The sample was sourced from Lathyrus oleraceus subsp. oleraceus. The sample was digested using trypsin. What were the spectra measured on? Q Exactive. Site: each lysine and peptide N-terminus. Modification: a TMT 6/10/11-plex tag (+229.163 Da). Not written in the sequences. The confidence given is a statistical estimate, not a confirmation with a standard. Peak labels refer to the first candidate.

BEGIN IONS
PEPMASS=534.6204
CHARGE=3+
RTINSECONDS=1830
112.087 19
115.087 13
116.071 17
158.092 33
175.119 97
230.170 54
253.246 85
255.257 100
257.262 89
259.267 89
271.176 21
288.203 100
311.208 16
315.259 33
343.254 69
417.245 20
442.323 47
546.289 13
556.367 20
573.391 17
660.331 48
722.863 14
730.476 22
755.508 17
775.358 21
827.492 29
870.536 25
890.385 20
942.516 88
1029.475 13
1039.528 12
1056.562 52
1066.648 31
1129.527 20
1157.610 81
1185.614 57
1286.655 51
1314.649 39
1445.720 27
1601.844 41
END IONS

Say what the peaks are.
y(1) = 175.119; y(2) = 288.203; y(3) = 417.245; y(4) = 546.289; y(5) = 660.331; y(6) = 775.358; y(7) = 890.385; b(1) = 343.254; b(2) = 442.323; b(3) = 556.367; b(5) = 827.492; b(6) = 942.516; b(7) = 1056.562; b(8) = 1185.614; b(9) = 1314.649; y(1)-NH3 = 158.092; y(2)-NH3 = 271.176; b(7)-NH3 = 1039.528; a(1) = 315.259; a(8) = 1157.610; a(9) = 1286.655; prec = 1601.844; imm. R-NH3 = 112.087; cleaved tag = 230.170

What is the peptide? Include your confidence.
LVNRDDNEELR, near certain, 99%

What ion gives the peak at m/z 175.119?
m/z 175.119, ion y(1), the last residue (R), charge 1+.

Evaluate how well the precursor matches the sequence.
The theoretical value, m/z 534.6197, yields a relative error of +1.4 ppm.